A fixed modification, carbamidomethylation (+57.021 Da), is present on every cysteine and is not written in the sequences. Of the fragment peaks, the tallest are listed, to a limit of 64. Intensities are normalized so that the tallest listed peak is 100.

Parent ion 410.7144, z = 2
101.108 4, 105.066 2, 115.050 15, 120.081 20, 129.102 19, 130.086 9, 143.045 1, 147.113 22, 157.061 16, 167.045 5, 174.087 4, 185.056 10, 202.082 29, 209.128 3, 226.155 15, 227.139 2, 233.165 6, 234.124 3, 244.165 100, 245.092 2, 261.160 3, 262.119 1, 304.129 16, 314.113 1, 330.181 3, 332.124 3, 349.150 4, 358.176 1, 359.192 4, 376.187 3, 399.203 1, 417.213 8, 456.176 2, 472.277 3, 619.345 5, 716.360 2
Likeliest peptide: SNFLDPK
How sure: 0.99
Modifications: none; Molecular formula: C37H57N9O12; Theoretical neutral mass: 819.4127 Da; Matched intensity: 78%; Backbone bonds with an ion: 5 of 6; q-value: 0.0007; Measured neutral mass: 819.414 Da
Ion assignments:
101.11 → immonium K
120.08 → immonium F
129.10 → y1-H2O
130.09 → y1-NH3
147.11 → y1
174.09 → a2
185.06 → b2-NH3
202.08 → b2
226.16 → y2-H2O
227.14 → y2-NH3
233.17 → int FL-CO
234.12 → int NF-CO
244.17 → y2
261.16 → int FL
262.12 → int NF
332.12 → b3-NH3
349.15 → b3
359.19 → y3
376.19 → int FLD
472.28 → y4
619.35 → y5
716.36 → y6-NH3

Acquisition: The material is from Synechococcus elongatus PCC 7942 = FACHB-805. Recorded for this sample: strain: PCC 7942; material: isolated thylakoid membranes; genotype: wild type; medium: BG11; treatment: growth light (40 µmol photons m-2 s-1); time: 14 days. Digestion was done with trypsin. The instrument was Q Exactive.